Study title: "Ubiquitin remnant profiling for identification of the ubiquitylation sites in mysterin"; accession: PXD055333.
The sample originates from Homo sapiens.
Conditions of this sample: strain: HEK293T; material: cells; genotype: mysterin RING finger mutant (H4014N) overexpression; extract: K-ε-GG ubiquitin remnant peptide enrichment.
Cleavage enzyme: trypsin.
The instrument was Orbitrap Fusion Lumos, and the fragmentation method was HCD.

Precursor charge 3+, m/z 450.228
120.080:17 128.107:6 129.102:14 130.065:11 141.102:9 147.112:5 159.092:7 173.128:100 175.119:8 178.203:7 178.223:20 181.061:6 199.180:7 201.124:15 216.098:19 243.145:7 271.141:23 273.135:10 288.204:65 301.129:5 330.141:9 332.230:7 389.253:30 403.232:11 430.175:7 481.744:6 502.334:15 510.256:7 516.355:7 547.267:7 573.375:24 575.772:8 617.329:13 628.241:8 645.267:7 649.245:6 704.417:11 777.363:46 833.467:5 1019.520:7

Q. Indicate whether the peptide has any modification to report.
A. Yes. Modification list: a diglycine remnant of ubiquitin on K9.

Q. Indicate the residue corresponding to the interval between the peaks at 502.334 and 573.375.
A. gap=71.041; residue=alanine (A); residue mass=71.037

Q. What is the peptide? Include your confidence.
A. SQNWEMAIK(gg)K - very strong, 99%

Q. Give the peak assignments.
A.
mz,ion
389.25,y2+
573.38,y4+
216.10,b2+
502.33,y3+
129.10,y1-H2O+
704.42,y5+
330.14,b3+
628.24,b5-NH3+
1019.52,y7+
430.18,int NWE
159.09,immonium W
645.27,b5+
147.11,y1+
833.47,y6+

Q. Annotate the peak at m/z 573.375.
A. Ion y4+ is the peak at m/z 573.375: the last 4 residues (AIKK), charge 1+.